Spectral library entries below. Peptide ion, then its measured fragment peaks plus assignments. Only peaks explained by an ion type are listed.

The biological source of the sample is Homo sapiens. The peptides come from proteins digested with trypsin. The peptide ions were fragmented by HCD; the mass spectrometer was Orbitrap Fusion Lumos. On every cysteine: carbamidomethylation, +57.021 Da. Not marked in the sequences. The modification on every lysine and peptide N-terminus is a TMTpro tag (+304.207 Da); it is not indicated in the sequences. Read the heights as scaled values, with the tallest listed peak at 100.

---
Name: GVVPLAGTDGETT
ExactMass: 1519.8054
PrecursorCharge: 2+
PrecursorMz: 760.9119
ms2:
- {mz: 120.0654, intensity: 2, ann: "y1"}
- {mz: 159.0762, intensity: 3, ann: "int(GT)"}
- {mz: 183.1489, intensity: 4, ann: "int(PL-CO)"}
- {mz: 187.0710, intensity: 2, ann: "int(GE)"}
- {mz: 203.1022, intensity: 6, ann: "y2-H2O"}
- {mz: 211.1437, intensity: 3, ann: "int(PL)"}
- {mz: 221.1128, intensity: 8, ann: "y2"}
- {mz: 256.0925, intensity: 3, ann: "int(GTD-H2O)"}
- {mz: 274.1030, intensity: 3, ann: "int(GTD)"}
- {mz: 282.1809, intensity: 5, ann: "int(PLA)"}
- {mz: 288.1187, intensity: 2, ann: "int(GET)"}
- {mz: 302.0979, intensity: 8, ann: "int(DGE)"}
- {mz: 305.2141, intensity: 3, ann: "tag ion"}
- {mz: 339.2024, intensity: 2, ann: "int(PLAG)"}
- {mz: 362.2357, intensity: 6, ann: "b1"}
- {mz: 389.1664, intensity: 2, ann: "y4-H2O"}
- {mz: 403.1457, intensity: 7, ann: "int(TDGE)"}
- {mz: 433.3098, intensity: 6, ann: "a2"}
- {mz: 461.3044, intensity: 34, ann: "b2"}
- {mz: 504.1935, intensity: 4, ann: "y5-H2O"}
- {mz: 522.2040, intensity: 2, ann: "y5"}
- {mz: 532.3781, intensity: 7, ann: "a3"}
- {mz: 555.2772, intensity: 3, ann: "int(PLAGTD)"}
- {mz: 560.3732, intensity: 100, ann: "b3"}
- {mz: 657.4260, intensity: 3, ann: "b4"}
- {mz: 662.2631, intensity: 3, ann: "y7-H2O"}
- {mz: 742.5146, intensity: 8, ann: "a5"}
- {mz: 770.5101, intensity: 30, ann: "b5"}
- {mz: 813.5524, intensity: 3, ann: "a6"}
- {mz: 841.5468, intensity: 23, ann: "b6"}
- {mz: 898.5684, intensity: 8, ann: "b7"}
- {mz: 961.4479, intensity: 2, ann: "y10"}
- {mz: 999.6169, intensity: 5, ann: "b8"}
- {mz: 1114.6409, intensity: 2, ann: "b9"}
Confidence: very high, 99%

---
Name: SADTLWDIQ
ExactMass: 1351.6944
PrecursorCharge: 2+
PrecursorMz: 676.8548
ms2:
- {mz: 147.0765, intensity: 62, ann: "y1"}
- {mz: 159.0917, intensity: 52, ann: "imm W"}
- {mz: 201.1232, intensity: 7, ann: "int(DI-CO)"}
- {mz: 215.1388, intensity: 1, ann: "int(TL)"}
- {mz: 229.1181, intensity: 2, ann: "int(DI)"}
- {mz: 243.1338, intensity: 2, ann: "y2-NH3"}
- {mz: 260.1605, intensity: 24, ann: "y2"}
- {mz: 274.1188, intensity: 2, ann: "int(WD-CO)"}
- {mz: 300.1706, intensity: 2, ann: "int(LW)"}
- {mz: 302.1133, intensity: 25, ann: "int(WD)"}
- {mz: 305.2146, intensity: 3, ann: "tag ion"}
- {mz: 375.1871, intensity: 1, ann: "y3"}
- {mz: 392.2469, intensity: 8, ann: "b1"}
- {mz: 415.1975, intensity: 6, ann: "int(LWD)"}
- {mz: 463.2838, intensity: 7, ann: "b2"}
- {mz: 578.3107, intensity: 36, ann: "b3"}
- {mz: 651.3625, intensity: 3, ann: "a4"}
- {mz: 661.3478, intensity: 23, ann: "b4-H2O"}
- {mz: 679.3583, intensity: 80, ann: "b4"}
- {mz: 764.4474, intensity: 16, ann: "a5"}
- {mz: 774.4318, intensity: 14, ann: "b5-H2O"}
- {mz: 792.4421, intensity: 100, ann: "b5"}
- {mz: 950.5252, intensity: 5, ann: "a6"}
- {mz: 978.5206, intensity: 8, ann: "b6"}
- {mz: 1075.5363, intensity: 4, ann: "b7-H2O"}
- {mz: 1093.5469, intensity: 84, ann: "b7"}
- {mz: 1178.6373, intensity: 1, ann: "a8"}
- {mz: 1206.6302, intensity: 3, ann: "b8"}
Confidence: very high, 99%

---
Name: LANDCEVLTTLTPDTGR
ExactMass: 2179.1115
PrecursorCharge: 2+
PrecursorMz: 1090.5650
ms2:
- {mz: 158.0923, intensity: 3, ann: "y1-NH3"}
- {mz: 175.1187, intensity: 13, ann: "y1"}
- {mz: 232.1403, intensity: 7, ann: "y2"}
- {mz: 305.2144, intensity: 18, ann: "tag ion"}
- {mz: 314.1347, intensity: 4, ann: "int(TPD)"}
- {mz: 316.1615, intensity: 4, ann: "y3-NH3"}
- {mz: 333.1880, intensity: 100, ann: "y3"}
- {mz: 390.3039, intensity: 23, ann: "a1"}
- {mz: 418.2990, intensity: 59, ann: "b1"}
- {mz: 489.3363, intensity: 26, ann: "b2"}
- {mz: 528.2414, intensity: 14, ann: "y5-NH3"}
- {mz: 545.2680, intensity: 48, ann: "y5"}
- {mz: 603.3795, intensity: 16, ann: "b3"}
- {mz: 646.3157, intensity: 23, ann: "y6"}
- {mz: 718.4064, intensity: 39, ann: "b4"}
- {mz: 759.3990, intensity: 11, ann: "y7"}
- {mz: 860.4475, intensity: 17, ann: "y8"}
- {mz: 878.4355, intensity: 7, ann: "b5"}
- {mz: 961.4950, intensity: 26, ann: "y9"}
- {mz: 979.4852, intensity: 6, ann: "a6"}
- {mz: 1007.4806, intensity: 35, ann: "b6"}
- {mz: 1074.5796, intensity: 26, ann: "y10"}
- {mz: 1078.5540, intensity: 4, ann: "a7"}
- {mz: 1081.5590, intensity: 21, ann: "parent-H2O^2"}
- {mz: 1106.5490, intensity: 37, ann: "b7"}
- {mz: 1173.6482, intensity: 23, ann: "y11"}
- {mz: 1219.6326, intensity: 27, ann: "b8"}
- {mz: 1302.6821, intensity: 16, ann: "y12"}
- {mz: 1320.6804, intensity: 11, ann: "b9"}
- {mz: 1403.7163, intensity: 12, ann: "b10-H2O"}
- {mz: 1421.7255, intensity: 5, ann: "b10"}
- {mz: 1462.7223, intensity: 60, ann: "y13"}
- {mz: 1516.8021, intensity: 9, ann: "b11-H2O"}
- {mz: 1534.8142, intensity: 6, ann: "b11"}
- {mz: 1577.7498, intensity: 15, ann: "y14"}
- {mz: 1617.8501, intensity: 6, ann: "b12-H2O"}
- {mz: 1635.8617, intensity: 12, ann: "b12"}
- {mz: 1674.7655, intensity: 5, ann: "y15-NH3"}
- {mz: 1691.7933, intensity: 28, ann: "y15"}
- {mz: 1762.8287, intensity: 47, ann: "y16"}
- {mz: 1847.9418, intensity: 5, ann: "b14"}
Confidence: very high, 99%